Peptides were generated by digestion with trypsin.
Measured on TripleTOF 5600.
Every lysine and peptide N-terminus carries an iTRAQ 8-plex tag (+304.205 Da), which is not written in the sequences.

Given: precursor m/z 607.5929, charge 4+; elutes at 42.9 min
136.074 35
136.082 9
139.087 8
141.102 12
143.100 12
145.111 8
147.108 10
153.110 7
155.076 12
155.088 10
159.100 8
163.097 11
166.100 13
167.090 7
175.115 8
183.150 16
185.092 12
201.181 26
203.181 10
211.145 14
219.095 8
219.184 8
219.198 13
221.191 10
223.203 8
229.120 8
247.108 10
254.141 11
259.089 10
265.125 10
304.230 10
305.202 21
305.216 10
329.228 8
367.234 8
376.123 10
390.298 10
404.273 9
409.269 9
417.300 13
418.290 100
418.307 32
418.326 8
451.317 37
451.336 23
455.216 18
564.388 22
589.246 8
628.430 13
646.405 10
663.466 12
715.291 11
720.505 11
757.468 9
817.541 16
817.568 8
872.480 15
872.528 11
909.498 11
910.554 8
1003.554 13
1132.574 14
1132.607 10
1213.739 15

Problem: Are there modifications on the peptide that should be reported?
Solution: No modification to report.

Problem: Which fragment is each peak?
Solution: imm(Y) 136.074; internal-LPGV 367.234; a1 390.298; y5^2 409.269; b1 418.290; y1 451.317; y2 564.388; b3 628.430; y3 663.466; internal-PLEDME 715.291; y4 720.505; b4 757.468; y5 817.541; b5 872.480; b6 1003.554; b7 1132.574

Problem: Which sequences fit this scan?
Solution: LPLEDMEYTTLPGVLK - 0.99

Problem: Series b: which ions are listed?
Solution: b1, b3, b4, b5, b6 and b7.